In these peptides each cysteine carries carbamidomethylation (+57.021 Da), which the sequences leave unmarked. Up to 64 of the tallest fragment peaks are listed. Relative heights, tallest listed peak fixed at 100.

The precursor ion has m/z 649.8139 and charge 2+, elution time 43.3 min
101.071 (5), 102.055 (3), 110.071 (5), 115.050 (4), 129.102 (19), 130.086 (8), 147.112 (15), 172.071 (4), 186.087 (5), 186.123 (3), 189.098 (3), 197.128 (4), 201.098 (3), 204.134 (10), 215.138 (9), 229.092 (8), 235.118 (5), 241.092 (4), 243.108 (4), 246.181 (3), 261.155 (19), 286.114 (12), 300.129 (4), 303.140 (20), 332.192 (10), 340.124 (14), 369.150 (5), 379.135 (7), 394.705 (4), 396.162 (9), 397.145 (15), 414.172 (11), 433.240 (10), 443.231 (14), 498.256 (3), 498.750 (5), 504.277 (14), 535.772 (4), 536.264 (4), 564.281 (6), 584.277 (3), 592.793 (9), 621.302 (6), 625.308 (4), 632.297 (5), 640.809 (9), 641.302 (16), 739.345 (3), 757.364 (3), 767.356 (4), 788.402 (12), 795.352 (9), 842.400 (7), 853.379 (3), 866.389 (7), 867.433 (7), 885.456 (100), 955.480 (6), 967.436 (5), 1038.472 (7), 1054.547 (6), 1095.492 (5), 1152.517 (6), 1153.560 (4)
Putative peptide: GGGGGQPHFATAGGK
Confidence in the match: 99%
Mods: none
Chemical formula: C55H83N19O18
Theoretical neutral mass: 1297.6163 Da
Mass error: -2.4 ppm
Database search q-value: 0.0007
Observed mass: 1297.613 Da
Specificity: one end was not made by the enzyme
Order not shown by the fragments: H8-F9
Interpreted peaks:
- y9+, 885.46
- y3+, 261.16
- y1-H2O+, 129.10
- p-NH3++, 641.30
- y1+, 147.11
- b6-NH3+, 397.15
- y9++, 443.23
- y6+, 504.28
- b5+, 286.11
- y8+, 788.40
- b6+, 414.17
- y5+, 433.24
- y4+, 332.19
- y2+, 204.13
- y13++, 592.79
- b6-H2O+, 396.16
- p-H2O++, 640.81
- b9+, 795.35
- b4+, 229.09
- y1-NH3+, 130.09
- b10+, 866.39
- b12+, 1038.47
- y12++, 564.28
- y14++, 621.30
- b14+, 1152.52
- b13+, 1095.49
- y10-NH3++, 498.75
- b11+, 967.44
- int. PH, 235.12
- immonium H, 110.07
- immonium Q, 101.07
- int. GQ, 186.09
- b3+, 172.07
- int. PHFATA, 625.31
- int. GGGQ, 300.13
- a9+, 767.36
- b2+, 115.05
- y11++, 535.77
- int. GGQ, 243.11
- y8++, 394.71
- y10-H2O++, 498.26
- y13-NH3++, 584.28
- y2-H2O+, 186.12
- a4+, 201.10

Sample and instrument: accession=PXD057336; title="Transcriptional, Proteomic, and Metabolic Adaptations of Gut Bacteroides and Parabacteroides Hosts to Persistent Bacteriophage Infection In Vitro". Protease for the digest: trypsin. Instrument = Orbitrap Exploris 480; fragmentation = HCD.